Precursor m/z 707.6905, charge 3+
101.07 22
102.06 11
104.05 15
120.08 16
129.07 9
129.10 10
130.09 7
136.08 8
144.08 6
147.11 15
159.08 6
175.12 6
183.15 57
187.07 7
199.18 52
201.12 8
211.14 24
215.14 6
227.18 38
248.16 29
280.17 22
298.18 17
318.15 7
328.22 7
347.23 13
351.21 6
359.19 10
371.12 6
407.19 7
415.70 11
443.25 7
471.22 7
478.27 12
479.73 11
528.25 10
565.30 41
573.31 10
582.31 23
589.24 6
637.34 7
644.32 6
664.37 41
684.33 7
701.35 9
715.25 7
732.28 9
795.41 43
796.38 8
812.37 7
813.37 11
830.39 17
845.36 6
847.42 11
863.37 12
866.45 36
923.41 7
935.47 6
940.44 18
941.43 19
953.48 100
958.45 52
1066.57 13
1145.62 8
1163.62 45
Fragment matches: y1 +K 147.11; y2 +T 248.16; y3 +V 347.23; y4 +M 478.27; y5 +S 565.30; y6 +V 664.37; y7 +M 795.41; y8 +A 866.45; y9 +S 953.48; y10 +L 1066.57; y11 +P 1163.62; y11^2+ 582.31; b2 +IL 227.18; b3 +T 328.22; b4 +D 443.25; b6 +SN 644.32; b7 +G 701.35; b8 +E 830.39; b9 +Q 958.45; y1-H2O 129.10; y1-NH3 130.09; y9-H2O 935.47; y11-H2O^2+ 573.31; y12-H2O^2+ 637.34; b7-NH3 684.33; b8-H2O 812.37; b8-NH3 813.37; b9-H2O 940.44; b9-NH3 941.43; a2 199.18; int SA 159.08; int PL-CO 183.15; int GE 187.07; int LS 201.12; int PL 211.14; int LT 215.14; int PLS-H2O 280.17; int PLS 298.18; int MVS 318.15; immonium Q 101.07; immonium E 102.06; immonium M 104.05
Matches:
1) ILTDSNGEQPLSAMVSMVTK [0.99]
Elemental formula: C89H153N23O32S2 | Monoisotopic mass: 2120.0493 Da | Species: Homo sapiens | Stretches of unproven order: S5-N6

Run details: This one is from Homo sapiens. Sample conditions: material: colorectal tissue, microdissected cells (FFPE); clinical group: adenoma. Fragmented by HCD.